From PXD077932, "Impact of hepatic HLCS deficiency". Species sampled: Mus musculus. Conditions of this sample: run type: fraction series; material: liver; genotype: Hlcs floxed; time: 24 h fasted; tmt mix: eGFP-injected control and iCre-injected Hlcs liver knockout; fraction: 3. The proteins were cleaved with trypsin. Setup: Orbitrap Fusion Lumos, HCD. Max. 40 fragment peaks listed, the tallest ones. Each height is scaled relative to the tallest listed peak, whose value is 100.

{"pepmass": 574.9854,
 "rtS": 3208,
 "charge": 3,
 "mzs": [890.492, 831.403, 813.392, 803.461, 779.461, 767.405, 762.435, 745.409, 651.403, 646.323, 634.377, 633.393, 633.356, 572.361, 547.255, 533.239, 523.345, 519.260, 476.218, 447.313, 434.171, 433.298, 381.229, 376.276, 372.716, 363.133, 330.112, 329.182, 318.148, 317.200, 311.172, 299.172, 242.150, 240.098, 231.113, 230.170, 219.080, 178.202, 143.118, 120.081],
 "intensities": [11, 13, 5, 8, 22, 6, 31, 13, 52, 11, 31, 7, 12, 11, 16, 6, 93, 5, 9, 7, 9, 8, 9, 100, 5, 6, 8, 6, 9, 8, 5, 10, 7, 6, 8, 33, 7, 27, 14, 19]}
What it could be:
* LSQM[Oxidation]AVQGLQQFK[TMT6plex]: confident
Calculated monoisotopic mass: 1721.9337 Da
Mass error: +0.4 ppm
Share of listed intensity explained: 76%
Bonds covered: 9 of 12
From protein: Translocation protein SEC63 homolog (Sec63, Q8VHE0)
Residues the ladder does not order: L1-Q3, Q7-G8
Peak annotations:
ion	m/z
immonium F	120.08
int(M[Oxidation]A)	219.08
cleaved tag	230.17
int(LQ)	242.15
int(AVQ)	299.17
b3-H2O	311.17
int(M[Oxidation]AV)	318.15
b3	329.18
int(SQM[Oxidation])	363.13
y1	376.28
int(SQM[Oxidation]A)	434.17
b4	476.22
a5	519.26
y2	523.35
b5	547.26
y3-H2O	633.39
y3-NH3	634.38
b6	646.32
y3	651.40
y4-NH3	762.44
b8-CH4SO	767.41
y4	779.46
b8-H2O	813.39
b8	831.40